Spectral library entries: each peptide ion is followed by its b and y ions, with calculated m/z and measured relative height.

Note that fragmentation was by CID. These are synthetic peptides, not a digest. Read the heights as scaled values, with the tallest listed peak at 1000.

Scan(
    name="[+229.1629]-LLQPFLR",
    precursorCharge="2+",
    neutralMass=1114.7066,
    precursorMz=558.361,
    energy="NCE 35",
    mass_to_charge=[175.1190,288.2030,343.2543,456.3383,532.3242,584.3969,660.3828,681.4497,773.4669,828.5181,941.6022],
    RelativeIntensity=[130,20,300,310,280,1000,150,20,550,440,330],
    ion=["y1","y2","b1","b2","y4","b3","y5","b4","y6","b5","b6"]
)

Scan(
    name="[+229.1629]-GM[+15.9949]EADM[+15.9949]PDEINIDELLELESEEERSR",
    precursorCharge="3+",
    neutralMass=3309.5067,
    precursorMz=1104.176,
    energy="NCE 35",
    mass_to_charge=[567.7729,749.3337,809.8996,1037.5186,1208.0797,1281.5974],
    RelativeIntensity=[143,428,1000,143,286,857],
    ion=["y9 2+","b5","y13 2+","y17 2+","y20 2+","y21 2+"]
)

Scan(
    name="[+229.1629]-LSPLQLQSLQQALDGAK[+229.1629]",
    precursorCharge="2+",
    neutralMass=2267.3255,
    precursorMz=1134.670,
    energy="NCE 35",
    mass_to_charge=[343.2543,376.2757,430.2863,447.3128,504.3343,527.3391,619.3613,640.4232,732.4453,750.9328,768.4817,803.4824,881.5658,920.0305,931.5410,963.5465,1009.6243,1059.5996,1096.6564,1172.6836,1209.7405,1259.7157,1337.7991,1387.7743,1465.8575,1500.8583,1536.8947,1628.9169,1649.9788,1742.0010,1765.0057,1822.0272,1839.0537,1893.0643,1926.0858],
    RelativeIntensity=[70,150,200,40,1000,10,200,130,170,10,420,240,270,30,140,10,370,170,140,190,200,470,240,280,200,270,170,90,130,20,740,60,240,100,140],
    ion=["b1","y1","b2","y2","y3","b3","y4","b4","y5","y12 2+","b5","y6","b6","y15 2+","y7","y16 2+","b7","y8","b8","y9","b9","y10","b10","y11","b11","y12","b12","y13","b13","y14","b14","b15","y15","b16","y16"]
)

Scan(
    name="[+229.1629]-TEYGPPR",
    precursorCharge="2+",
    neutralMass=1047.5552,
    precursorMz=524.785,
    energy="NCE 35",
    mass_to_charge=[175.1190,213.6266,272.1717,331.2179,369.2245,426.2459,460.2605,589.3093,623.3238,680.3453,718.3519,777.3980,874.4508],
    RelativeIntensity=[90,20,20,120,100,150,870,1000,260,970,190,190,100],
    ion=["y1","y4 2+","y2","b1","y3","y4","b2","y5","b3","b4","y6","b5","b6"]
)

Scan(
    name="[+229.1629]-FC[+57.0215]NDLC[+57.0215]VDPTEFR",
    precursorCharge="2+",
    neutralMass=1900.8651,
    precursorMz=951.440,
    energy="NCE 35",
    mass_to_charge=[322.1874,377.2386,537.2693,649.3304,651.3122,764.3574,766.3391,863.4258,879.4232,1023.4564,1039.4539,1136.5405,1138.5222,1253.5492,1580.6923],
    RelativeIntensity=[90,20,10,1000,150,20,180,10,30,20,20,80,80,520,10],
    ion=["y2","b1","b2","y5","b3","y6","b4","y7","b5","y8","b6","y9","b7","b8","b11"]
)

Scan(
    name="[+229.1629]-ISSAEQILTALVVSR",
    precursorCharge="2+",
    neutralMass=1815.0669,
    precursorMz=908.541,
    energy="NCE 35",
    mass_to_charge=[262.1510,343.2543,361.2194,429.7740,430.2863,460.2878,517.3184,573.3719,588.3555,644.4090,717.3980,745.4567,845.4566,858.5407,958.5406,971.6248,1071.6248,1099.6833,1172.6724,1228.7260,1243.7096,1299.7631,1356.7936,1386.7952,1455.8621,1473.8271,1554.9304,1641.9624],
    RelativeIntensity=[20,330,80,10,220,100,250,120,300,200,550,390,1000,610,560,330,370,550,160,420,120,290,160,340,180,990,60,90],
    ion=["y2","b1","y3","y8 2+","b2","y4","b3","y5","b4","y6","b5","y7","b6","y8","b7","y9","b8","y10","b9","y11","b10","y12","b11","y13","b12","y14","b13","b14"]
)

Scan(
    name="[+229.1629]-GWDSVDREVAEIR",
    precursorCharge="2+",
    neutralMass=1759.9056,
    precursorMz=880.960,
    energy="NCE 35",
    mass_to_charge=[287.1917,288.2030,358.7005,417.2456,436.7511,473.2710,488.2827,523.2668,543.7988,587.3511,588.2979,637.3223,644.8282,672.8409,675.3300,716.3937,737.8679,774.3984,793.9042,889.4253,987.5218,1045.5264,1086.5902,1173.6222,1174.5690,1273.6375,1344.6746,1473.7172,1474.7285,1586.8011],
    RelativeIntensity=[59,279,29,147,29,59,88,15,29,485,1000,15,29,44,74,235,88,59,235,485,29,29,59,353,177,29,618,529,206,191],
    ion=["b1","y2","y6 2+","y3","y7 2+","b2","y4","b7 2+","y9 2+","y5","b3","b9 2+","y11 2+","b10 2+","b4","y6","y12 2+","b5","b12 2+","b6","y8","b7","y9","y10","b8","b9","b10","b11","y12","b12"]
)

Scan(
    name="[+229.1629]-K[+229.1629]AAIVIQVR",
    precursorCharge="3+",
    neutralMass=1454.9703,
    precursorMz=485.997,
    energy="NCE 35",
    mass_to_charge=[175.1190,258.1686,274.1874,294.2177,329.7362,365.2548,399.7634,402.2459,421.7968,471.3311,515.3300,527.8730,587.4281,591.9023,614.3984,641.4366,727.4825,729.5023,798.5196,842.5864,869.5567,941.6548,1054.7389],
    RelativeIntensity=[200,24,24,212,271,682,24,47,670,1000,188,624,24,847,647,259,259,47,141,35,177,47,35],
    ion=["y1","y4 2+","y2","b1 2+","b2 2+","b3 2+","y7 2+","y3","b4 2+","b5 2+","y4","b6 2+","b1","b7 2+","y5","b8 2+","y6","b3","y7","b4","y8","b5","b6"]
)

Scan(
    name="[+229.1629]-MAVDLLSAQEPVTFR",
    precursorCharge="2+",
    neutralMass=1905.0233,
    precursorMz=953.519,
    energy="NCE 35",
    mass_to_charge=[322.1874,361.2107,423.2350,432.2478,531.3162,574.3090,619.3562,646.3431,748.3988,759.4272,872.5113,876.4574,959.5433,1030.5804,1034.5265,1147.6106,1158.6390,1260.6947,1287.6816,1375.7216,1474.7900,1483.8027,1545.8271,1584.8505,1731.9188],
    RelativeIntensity=[10,150,20,230,170,20,580,1000,80,390,390,120,110,60,540,300,150,790,380,320,150,40,190,10,20],
    ion=["y2","b1","y3","b2","b3","y10 2+","y5","b4","y6","b5","b6","y7","b7","b8","y9","y10","b9","y11","b10","y12","y13","b12","y14","b13","b14"]
)

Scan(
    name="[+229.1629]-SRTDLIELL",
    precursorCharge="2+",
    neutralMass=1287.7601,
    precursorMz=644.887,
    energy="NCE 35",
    mass_to_charge=[245.1860,345.1926,401.7346,458.2767,522.7980,579.3400,600.3967,689.3780,802.4620,915.5461,1044.5887,1157.6727],
    RelativeIntensity=[20,250,70,110,1000,660,20,90,30,70,130,20],
    ion=["y2","b4 2+","b5 2+","b6 2+","b7 2+","b8 2+","y5","b4","b5","b6","b7","b8"]
)

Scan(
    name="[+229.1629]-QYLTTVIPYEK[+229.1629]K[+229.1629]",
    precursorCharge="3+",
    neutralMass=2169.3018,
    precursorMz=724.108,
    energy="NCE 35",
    mass_to_charge=[358.2288,367.2704,376.2757,431.7917,513.3234,521.2921,561.8498,618.3918,634.3762,667.9260,733.5336,735.4238,768.9737,825.5157,836.4716,862.5762,898.0239,907.0474,935.5400,1025.6395,1048.6240,1122.6923,1235.7764,1437.7827],
    RelativeIntensity=[90,100,60,30,20,150,1000,220,130,60,60,50,100,110,140,40,70,230,190,50,240,560,70,10],
    ion=["b1","y2 2+","y1","y3 2+","y4 2+","b2","y5 2+","y6 2+","b3","y7 2+","y2","b4","y9 2+","y10 2+","b5","y3","b11 2+","y11 2+","b6","y4","b7","y5","y6","b10"]
)